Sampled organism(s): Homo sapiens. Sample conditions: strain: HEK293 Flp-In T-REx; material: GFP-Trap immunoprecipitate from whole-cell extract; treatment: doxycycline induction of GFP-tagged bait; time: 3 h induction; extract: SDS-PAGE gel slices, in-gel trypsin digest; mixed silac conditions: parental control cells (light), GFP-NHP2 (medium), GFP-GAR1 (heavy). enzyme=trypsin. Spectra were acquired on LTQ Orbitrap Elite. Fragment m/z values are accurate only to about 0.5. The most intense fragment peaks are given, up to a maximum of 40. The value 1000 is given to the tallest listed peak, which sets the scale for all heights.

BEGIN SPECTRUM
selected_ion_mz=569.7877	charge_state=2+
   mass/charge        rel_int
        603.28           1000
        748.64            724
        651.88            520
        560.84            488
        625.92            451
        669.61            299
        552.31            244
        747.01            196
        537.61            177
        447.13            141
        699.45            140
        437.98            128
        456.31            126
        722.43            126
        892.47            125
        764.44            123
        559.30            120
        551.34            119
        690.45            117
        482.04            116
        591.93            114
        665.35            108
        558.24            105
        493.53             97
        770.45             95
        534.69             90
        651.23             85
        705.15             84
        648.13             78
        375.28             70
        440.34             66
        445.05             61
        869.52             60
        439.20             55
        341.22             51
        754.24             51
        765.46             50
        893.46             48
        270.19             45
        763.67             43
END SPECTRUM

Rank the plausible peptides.
  VFQVEYAM[+15.9949]K[+8.0142], probable

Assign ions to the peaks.
603.28: b5, 560.84: prec-H2O 2+, 456.31: b4-H2O, 892.47: y7, 764.44: y6, 665.35: y5, 375.28: b3, 765.46: y6 M+1, 893.46: y7 M+1

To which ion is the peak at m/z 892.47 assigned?
The m/z 892.47 peak is y7, meaning the last 7 residues (QVEYAMK), charge 1+.

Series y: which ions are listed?
y5, y6 and y7.